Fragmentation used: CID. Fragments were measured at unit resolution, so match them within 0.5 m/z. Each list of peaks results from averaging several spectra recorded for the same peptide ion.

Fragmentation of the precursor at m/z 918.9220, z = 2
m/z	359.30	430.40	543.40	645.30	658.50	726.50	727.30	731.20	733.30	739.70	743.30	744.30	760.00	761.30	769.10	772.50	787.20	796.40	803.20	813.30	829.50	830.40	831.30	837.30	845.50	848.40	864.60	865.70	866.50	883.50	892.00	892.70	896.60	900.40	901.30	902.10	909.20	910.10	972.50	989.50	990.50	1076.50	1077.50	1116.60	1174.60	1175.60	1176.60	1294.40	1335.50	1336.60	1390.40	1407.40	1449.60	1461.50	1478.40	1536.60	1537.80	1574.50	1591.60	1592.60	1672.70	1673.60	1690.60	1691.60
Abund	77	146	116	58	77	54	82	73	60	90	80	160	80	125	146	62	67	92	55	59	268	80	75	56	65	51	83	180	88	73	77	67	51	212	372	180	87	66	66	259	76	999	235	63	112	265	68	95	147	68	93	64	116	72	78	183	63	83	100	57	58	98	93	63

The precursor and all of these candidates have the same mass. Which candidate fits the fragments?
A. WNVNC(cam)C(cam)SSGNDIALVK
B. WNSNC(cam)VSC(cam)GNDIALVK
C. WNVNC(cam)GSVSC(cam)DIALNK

B. The counts of b and y ions that match are 13 for A, 20 for B and 4 for C.

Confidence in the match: 99%
What each peak is: 359.30 [y3], 430.40 [y4], 543.40 [y5], 658.50 [y6], 772.50 [y7], 829.50 [y8], 989.50 [y9], 1076.50 [y10], 1175.60 [y11], 1335.50 [y12], 1449.60 [y13], 1536.60 [y14], 769.10 [y14++], 761.30 [b6], 848.40 [b7], 1294.40 [b11], 1407.40 [b12], 1478.40 [b13], 1591.60 [b14], 1690.60 [b15], 972.50 [y9-NH3], 645.30 [b5-NH3], 743.30 [b6-H2O], 744.30 [b6-NH3], 1390.40 [b12-NH3], 1461.50 [b13-NH3], 1574.50 [b14-NH3], 1672.70 [b15-H2O], 1673.60 [b15-NH3], 733.30 [a6], 830.40 [y8 M+1], 990.50 [y9 M+1], 1077.50 [y10 M+1], 1176.60 [y11 M+1], 1336.60 [y12 M+1], 1592.60 [b14 M+1], 1691.60 [b15 M+1]